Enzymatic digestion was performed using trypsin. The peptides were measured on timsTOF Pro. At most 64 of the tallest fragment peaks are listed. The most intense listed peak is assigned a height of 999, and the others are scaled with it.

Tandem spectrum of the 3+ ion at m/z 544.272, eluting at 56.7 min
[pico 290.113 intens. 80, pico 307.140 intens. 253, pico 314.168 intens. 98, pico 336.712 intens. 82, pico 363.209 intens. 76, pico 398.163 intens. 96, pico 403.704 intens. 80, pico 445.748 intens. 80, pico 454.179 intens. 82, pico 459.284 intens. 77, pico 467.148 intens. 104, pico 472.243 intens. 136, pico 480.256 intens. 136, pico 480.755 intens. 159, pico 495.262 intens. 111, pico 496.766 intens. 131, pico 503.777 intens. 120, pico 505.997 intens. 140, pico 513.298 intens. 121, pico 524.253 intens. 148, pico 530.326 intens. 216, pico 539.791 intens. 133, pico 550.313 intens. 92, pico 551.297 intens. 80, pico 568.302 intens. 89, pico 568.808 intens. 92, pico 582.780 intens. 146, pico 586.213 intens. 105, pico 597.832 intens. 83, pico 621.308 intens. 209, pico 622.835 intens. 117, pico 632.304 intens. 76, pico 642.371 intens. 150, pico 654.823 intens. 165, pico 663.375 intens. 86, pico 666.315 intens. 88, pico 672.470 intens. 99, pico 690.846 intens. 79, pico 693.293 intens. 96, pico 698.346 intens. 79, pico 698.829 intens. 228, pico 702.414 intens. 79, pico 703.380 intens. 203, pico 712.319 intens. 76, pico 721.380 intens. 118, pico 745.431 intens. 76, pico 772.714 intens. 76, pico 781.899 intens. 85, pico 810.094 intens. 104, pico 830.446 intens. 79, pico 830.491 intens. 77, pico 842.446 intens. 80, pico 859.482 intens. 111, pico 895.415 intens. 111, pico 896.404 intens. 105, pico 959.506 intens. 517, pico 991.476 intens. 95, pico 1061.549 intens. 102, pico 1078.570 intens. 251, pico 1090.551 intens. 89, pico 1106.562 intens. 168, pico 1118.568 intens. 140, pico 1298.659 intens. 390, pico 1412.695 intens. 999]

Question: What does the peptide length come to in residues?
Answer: It contains 13 residues.

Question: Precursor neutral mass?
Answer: 1629.794 Da, which is the difference m/z − 1.00728 multiplied by 3.

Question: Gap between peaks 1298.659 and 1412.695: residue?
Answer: The spacing of 114.036 matches asparagine (N), whose residue mass is 114.043.

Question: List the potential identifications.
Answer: AFNYEFRPSLVC[Carbamidomethyl]K (very high, 99%)

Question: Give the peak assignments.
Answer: 1412.695 = y11, 1298.659 = y10, 307.140 = y2, 703.380 = y6, 1118.568 = y9-NH3, 503.777 = y8++, 495.262 = y8-NH3++, 859.482 = y7, 568.808 = y9++ 13C, 568.302 = y9++, 290.113 = y2-NH3, 842.446 = y7-NH3, 698.346 = y11-NH3++

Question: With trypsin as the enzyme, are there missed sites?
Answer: No site was missed.

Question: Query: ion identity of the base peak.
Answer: m/z 1412.695 is labelled y11, which refers to the last 11 residues (NYEFRPSLVCK), charge 1+.